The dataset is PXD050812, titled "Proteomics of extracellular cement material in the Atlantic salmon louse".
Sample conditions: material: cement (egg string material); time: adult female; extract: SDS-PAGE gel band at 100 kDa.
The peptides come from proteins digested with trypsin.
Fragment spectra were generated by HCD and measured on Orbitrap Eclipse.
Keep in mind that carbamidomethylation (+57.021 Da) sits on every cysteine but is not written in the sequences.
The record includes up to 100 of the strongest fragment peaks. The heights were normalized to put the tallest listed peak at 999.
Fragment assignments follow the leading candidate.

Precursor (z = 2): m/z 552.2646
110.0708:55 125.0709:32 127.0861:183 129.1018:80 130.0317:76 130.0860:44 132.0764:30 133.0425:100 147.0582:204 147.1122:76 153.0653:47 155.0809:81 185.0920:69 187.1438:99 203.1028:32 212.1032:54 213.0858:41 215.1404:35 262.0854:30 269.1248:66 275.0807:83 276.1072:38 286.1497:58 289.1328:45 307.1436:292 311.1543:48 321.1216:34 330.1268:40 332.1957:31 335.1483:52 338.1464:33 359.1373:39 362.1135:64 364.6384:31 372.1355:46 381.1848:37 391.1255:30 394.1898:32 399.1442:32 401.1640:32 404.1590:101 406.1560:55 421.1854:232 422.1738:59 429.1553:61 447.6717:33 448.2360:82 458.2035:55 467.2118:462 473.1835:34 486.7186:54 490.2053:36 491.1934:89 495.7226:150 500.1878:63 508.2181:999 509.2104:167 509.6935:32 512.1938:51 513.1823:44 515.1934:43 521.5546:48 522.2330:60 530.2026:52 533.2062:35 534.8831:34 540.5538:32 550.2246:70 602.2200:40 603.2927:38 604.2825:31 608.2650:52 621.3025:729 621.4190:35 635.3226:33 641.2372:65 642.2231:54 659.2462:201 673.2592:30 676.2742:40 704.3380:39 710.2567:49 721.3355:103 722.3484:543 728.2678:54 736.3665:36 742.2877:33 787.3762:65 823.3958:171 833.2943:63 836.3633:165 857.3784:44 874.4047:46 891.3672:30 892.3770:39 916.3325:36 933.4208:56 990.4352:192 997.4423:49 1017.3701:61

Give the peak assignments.
y(1)-H2O	129.1018
y(1)-NH3	130.0860
y(1)	147.1122
y(4)	448.2360
y(9)-H2O++	458.2035
y(9)++	467.2118
y(10)-H2O++	486.7186
y(10)++	495.7226
y(7)	721.3355
y(8)	836.3633
y(9)	933.4208
y(10)	990.4352

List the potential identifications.
IGPDGTDDSVK (99%)

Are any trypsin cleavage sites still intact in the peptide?
No site was missed.

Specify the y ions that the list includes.
y1, y4, y7, y8, y9 and y10.

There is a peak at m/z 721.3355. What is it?
The m/z 721.3355 peak is y(7), meaning the last 7 residues (GTDDSVK), charge 1+.

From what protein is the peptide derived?
Uncharacterized protein (A0A0K2U858), residues 179 to 189 (not unique: other genes encoding it, 1).